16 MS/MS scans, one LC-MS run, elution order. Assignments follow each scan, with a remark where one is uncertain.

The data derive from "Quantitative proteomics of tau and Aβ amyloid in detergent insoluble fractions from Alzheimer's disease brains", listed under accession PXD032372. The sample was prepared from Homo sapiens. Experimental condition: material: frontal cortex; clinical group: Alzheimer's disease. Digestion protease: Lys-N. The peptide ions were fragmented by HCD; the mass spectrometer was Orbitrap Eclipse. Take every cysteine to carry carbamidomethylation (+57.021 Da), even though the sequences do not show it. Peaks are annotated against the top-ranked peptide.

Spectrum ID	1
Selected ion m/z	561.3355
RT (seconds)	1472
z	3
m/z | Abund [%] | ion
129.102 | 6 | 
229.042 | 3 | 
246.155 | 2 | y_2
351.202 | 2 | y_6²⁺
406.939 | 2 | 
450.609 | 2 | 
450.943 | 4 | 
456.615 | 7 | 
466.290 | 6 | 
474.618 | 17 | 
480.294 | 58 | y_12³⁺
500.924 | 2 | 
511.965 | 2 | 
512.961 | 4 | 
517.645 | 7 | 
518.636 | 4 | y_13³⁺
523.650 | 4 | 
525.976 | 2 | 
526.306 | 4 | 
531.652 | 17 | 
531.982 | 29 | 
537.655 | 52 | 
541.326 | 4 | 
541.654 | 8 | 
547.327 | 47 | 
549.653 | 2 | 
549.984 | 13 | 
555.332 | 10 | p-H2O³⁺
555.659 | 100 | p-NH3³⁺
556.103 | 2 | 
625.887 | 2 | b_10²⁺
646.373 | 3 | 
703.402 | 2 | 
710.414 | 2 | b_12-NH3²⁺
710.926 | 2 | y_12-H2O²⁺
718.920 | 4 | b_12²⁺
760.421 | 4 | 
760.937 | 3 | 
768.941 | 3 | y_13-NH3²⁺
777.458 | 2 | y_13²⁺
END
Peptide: KDIQLARRIRGERA, probability 90%

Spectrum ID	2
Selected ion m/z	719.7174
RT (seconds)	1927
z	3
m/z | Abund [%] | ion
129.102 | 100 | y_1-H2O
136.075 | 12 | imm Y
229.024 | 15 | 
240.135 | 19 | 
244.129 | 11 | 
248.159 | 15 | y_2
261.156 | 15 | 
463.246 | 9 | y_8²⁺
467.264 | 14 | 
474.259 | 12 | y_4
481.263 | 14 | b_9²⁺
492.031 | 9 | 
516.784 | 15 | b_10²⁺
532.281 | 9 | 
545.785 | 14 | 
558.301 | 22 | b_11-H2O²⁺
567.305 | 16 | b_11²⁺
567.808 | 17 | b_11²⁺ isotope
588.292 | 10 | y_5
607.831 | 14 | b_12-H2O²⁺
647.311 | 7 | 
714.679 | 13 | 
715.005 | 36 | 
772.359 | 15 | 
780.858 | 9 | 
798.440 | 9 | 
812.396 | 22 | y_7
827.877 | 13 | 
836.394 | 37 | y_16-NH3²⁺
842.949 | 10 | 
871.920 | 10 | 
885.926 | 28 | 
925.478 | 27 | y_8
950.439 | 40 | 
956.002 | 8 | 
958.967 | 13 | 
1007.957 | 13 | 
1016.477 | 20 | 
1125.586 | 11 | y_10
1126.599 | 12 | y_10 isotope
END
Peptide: KLARASGNYATVISHNPETK, probability 90%

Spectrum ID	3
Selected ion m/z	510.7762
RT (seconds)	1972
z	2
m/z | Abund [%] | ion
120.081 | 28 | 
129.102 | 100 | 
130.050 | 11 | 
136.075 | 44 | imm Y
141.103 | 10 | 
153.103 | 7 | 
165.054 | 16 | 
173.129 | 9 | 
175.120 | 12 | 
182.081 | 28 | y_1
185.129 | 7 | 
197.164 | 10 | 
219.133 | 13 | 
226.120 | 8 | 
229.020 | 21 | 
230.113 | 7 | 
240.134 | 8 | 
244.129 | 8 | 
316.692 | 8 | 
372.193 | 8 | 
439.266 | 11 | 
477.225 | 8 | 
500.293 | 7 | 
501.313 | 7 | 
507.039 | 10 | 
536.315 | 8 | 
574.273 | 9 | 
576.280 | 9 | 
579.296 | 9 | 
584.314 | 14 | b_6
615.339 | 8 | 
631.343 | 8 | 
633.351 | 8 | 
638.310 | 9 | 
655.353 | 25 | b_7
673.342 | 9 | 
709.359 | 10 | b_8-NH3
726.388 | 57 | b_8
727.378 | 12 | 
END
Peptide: KANAQAAALY, probability 90%

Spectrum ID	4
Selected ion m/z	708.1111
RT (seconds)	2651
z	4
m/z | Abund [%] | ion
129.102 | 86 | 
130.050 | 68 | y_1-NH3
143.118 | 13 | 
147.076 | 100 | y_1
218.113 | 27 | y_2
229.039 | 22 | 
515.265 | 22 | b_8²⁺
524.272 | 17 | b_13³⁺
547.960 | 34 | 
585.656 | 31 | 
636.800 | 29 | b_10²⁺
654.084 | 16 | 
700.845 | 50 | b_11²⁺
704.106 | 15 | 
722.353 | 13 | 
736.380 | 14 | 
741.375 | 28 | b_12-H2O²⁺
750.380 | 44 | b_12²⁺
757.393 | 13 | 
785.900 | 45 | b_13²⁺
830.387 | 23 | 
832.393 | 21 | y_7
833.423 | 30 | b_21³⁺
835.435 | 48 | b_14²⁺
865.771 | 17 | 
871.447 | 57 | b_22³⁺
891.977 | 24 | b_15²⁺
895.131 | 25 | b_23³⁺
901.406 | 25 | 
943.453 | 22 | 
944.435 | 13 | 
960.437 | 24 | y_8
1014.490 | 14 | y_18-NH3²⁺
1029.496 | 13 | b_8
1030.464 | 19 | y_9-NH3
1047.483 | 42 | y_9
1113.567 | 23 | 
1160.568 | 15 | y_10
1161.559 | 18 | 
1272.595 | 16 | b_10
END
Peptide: KWQVSREDQDKVAVLSQNRTENAQ, probability 99%

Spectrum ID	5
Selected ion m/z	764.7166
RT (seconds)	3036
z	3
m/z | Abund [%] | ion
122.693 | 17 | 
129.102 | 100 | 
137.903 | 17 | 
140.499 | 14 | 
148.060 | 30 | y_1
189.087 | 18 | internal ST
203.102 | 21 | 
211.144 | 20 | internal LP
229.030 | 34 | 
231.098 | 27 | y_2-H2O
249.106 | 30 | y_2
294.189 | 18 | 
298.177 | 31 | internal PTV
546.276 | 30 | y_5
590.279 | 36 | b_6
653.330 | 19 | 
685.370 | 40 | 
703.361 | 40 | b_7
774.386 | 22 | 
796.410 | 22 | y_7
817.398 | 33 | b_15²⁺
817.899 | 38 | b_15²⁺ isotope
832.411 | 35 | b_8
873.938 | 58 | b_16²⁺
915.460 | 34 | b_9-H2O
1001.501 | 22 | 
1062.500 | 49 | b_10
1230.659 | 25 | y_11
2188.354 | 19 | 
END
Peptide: KTESSGIETEPTVHHLPLSTE, probability 90%

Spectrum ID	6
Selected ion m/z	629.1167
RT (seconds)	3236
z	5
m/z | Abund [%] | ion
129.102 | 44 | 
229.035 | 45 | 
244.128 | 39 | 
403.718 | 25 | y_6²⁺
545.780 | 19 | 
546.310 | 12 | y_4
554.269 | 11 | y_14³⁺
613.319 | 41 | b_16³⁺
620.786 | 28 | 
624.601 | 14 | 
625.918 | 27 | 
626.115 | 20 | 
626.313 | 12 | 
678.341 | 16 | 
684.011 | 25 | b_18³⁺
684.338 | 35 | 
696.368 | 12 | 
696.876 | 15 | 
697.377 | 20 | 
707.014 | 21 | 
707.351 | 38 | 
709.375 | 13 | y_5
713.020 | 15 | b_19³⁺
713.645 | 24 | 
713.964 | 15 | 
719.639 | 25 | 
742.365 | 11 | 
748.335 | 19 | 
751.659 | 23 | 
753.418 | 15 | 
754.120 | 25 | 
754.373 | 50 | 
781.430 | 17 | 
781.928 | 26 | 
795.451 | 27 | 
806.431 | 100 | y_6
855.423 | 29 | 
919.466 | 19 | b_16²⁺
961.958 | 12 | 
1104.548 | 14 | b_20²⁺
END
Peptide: KPNAAIRDCDRAIEINPDSAQPYKWRG, probability 90%

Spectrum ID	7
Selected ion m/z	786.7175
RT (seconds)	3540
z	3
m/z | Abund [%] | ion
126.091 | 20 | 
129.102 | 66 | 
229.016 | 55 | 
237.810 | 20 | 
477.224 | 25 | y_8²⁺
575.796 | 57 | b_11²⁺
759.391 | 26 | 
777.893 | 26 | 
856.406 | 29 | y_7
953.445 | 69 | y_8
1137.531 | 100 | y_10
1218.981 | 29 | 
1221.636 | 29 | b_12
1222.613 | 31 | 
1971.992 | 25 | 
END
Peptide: KNVLGHMQQGGAPSPFDRNFGT, probability 60%

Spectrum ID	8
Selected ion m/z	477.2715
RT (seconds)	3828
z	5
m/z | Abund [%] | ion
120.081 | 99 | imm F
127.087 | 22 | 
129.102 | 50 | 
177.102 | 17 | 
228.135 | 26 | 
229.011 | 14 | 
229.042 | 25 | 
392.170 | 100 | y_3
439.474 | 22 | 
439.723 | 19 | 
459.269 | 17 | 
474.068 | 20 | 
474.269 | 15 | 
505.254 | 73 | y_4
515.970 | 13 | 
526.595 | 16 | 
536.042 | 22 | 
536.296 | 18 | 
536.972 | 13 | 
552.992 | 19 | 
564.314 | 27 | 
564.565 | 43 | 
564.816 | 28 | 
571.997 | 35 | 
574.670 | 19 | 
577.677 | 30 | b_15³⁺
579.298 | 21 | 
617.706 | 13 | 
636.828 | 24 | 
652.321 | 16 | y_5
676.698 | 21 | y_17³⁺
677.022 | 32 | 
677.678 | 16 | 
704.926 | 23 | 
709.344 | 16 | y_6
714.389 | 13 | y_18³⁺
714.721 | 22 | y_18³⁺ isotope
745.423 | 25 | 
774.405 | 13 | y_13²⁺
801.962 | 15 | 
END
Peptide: KLINRPIIVFRGEHGFIGCR, probability 90%

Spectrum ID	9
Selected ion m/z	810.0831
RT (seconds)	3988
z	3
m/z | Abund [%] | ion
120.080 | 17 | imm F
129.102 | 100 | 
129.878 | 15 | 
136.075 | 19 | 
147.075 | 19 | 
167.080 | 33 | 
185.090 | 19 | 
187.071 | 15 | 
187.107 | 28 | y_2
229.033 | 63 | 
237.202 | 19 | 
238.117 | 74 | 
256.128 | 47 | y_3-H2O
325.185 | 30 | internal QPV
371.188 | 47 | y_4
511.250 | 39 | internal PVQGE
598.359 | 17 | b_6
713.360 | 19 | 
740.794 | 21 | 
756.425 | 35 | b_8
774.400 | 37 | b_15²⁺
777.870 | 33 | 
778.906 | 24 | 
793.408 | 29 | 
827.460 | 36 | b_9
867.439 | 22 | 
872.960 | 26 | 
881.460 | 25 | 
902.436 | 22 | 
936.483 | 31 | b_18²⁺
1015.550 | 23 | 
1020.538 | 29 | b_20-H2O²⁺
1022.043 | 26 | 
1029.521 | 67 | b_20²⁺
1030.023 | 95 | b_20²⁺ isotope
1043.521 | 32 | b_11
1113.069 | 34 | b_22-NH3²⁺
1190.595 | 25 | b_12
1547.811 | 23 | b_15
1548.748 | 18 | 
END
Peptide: KGLGEISAASEFKTQPVQGEPSAP, probability 90%

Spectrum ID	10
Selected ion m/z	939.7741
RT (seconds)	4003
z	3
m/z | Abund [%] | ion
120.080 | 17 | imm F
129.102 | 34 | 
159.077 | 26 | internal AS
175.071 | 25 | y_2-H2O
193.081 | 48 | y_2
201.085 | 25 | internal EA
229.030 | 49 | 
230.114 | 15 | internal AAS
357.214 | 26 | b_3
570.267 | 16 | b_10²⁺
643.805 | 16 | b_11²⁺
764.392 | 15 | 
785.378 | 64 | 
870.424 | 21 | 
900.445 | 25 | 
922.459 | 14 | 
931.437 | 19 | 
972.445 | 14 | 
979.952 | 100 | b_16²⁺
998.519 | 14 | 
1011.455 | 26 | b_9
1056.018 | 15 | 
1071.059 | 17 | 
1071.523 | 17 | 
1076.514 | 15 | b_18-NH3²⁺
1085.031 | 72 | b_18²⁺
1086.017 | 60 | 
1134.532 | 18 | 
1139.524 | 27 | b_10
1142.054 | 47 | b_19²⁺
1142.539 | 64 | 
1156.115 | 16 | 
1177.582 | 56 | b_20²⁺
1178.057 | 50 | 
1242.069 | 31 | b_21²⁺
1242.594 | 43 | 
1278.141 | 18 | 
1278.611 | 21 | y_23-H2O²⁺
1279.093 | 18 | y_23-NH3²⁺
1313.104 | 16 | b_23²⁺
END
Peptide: KDIPNENEAQFQIRDCPLNAEAASS, probability 90%

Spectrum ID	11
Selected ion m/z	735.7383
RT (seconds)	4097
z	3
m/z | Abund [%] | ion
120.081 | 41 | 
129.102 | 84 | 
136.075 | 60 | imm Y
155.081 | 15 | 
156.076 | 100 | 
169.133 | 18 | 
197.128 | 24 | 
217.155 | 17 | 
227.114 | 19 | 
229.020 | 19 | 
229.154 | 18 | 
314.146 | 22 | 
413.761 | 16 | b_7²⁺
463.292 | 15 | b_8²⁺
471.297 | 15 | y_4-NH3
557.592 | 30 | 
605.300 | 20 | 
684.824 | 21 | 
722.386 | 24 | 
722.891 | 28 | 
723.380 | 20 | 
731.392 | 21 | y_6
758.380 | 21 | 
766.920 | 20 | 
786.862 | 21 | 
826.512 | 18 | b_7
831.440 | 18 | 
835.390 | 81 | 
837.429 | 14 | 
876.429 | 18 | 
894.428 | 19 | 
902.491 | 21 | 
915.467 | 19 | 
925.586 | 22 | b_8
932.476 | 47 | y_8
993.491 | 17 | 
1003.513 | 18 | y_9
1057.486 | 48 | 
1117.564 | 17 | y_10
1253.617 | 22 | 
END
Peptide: KTRIIDVVYNASNNELVRT, probability 90%

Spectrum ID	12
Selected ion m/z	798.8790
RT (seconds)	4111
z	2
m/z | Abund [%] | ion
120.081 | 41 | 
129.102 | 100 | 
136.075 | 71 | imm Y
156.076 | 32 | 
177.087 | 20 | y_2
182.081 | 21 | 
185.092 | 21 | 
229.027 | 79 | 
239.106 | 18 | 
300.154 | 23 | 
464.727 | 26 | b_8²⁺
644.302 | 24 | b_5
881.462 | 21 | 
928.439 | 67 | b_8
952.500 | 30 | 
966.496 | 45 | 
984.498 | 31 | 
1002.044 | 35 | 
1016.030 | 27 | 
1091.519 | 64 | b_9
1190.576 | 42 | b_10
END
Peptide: KAEEWGVQYVETSA, probability 90%

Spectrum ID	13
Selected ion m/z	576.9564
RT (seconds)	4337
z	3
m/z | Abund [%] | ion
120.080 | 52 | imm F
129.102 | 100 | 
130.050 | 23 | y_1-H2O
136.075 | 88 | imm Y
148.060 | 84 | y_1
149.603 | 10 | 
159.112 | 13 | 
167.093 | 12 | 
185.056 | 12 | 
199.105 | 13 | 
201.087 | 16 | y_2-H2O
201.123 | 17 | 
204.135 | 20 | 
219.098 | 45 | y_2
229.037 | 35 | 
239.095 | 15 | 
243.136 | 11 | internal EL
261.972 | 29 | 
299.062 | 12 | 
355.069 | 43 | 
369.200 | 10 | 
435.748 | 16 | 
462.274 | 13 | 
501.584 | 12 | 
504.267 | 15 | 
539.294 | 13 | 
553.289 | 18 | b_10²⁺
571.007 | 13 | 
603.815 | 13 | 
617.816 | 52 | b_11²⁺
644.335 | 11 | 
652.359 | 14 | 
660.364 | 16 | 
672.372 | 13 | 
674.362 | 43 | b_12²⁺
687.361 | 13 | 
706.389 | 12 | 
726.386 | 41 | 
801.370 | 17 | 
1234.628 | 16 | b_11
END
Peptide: KRFGFPEGSVELYAE, probability 90%

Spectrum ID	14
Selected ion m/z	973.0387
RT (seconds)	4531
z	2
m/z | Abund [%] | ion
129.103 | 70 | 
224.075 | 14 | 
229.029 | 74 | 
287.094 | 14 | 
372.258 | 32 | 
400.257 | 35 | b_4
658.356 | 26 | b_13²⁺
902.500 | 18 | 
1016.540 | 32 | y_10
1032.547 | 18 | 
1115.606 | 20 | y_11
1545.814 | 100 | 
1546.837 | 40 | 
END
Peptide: KASIPFSVVGSNQLIEAKG, probability 60%

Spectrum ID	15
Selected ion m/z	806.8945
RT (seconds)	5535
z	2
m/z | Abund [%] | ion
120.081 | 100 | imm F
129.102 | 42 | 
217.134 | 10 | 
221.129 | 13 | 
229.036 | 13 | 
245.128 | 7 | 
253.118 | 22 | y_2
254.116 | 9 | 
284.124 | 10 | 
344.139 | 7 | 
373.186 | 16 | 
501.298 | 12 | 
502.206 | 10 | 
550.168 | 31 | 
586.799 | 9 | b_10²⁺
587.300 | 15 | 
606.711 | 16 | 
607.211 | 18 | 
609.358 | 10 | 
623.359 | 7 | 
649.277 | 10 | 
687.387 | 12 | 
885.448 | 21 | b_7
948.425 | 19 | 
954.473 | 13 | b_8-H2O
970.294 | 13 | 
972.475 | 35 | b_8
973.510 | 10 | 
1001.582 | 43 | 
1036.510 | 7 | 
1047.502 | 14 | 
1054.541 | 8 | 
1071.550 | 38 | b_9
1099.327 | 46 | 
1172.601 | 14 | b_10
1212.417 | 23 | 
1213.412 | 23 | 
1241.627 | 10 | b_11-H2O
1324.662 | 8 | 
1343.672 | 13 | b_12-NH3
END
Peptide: KLLDNWDSVTSTFS, probability 90%
Looks chimeric with: KIQRFLSQPFQVAEVFTGHMG, 3+, precursor 807.42. Ions: y_3 at 344.14, y_5 at 502.21, y_6 at 649.28, y_9 at 948.43, b_8 at 1001.58

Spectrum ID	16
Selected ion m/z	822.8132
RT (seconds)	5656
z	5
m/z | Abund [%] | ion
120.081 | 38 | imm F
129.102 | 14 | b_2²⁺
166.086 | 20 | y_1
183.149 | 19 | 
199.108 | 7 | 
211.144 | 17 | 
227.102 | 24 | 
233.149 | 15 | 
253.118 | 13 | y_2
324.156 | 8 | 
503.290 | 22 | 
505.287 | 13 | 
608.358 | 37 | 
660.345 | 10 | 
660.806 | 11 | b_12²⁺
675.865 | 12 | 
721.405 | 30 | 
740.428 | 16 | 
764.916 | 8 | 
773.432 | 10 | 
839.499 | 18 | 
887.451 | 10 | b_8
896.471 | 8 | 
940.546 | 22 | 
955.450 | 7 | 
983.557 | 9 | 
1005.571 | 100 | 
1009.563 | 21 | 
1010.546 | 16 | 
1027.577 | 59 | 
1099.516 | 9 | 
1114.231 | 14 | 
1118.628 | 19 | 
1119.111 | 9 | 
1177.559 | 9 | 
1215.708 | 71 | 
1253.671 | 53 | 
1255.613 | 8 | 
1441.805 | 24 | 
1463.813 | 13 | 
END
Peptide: KKTDDVEAMSSQPALALDERKLGDVSPTQIDVSQFGSF, probability 60%
Looks chimeric with: KIAAAGLDVTSPEPLPTNHPLLTL, 3+, precursor 823.46. Ions: y_2 at 233.15, b_8 at 740.43, b_9 at 839.50, b_10 at 940.55, y_9 at 1005.57, b_11 at 1027.58, y_11 at 1215.71, b_13 at 1253.67, y_13 at 1441.81, b_15 at 1463.81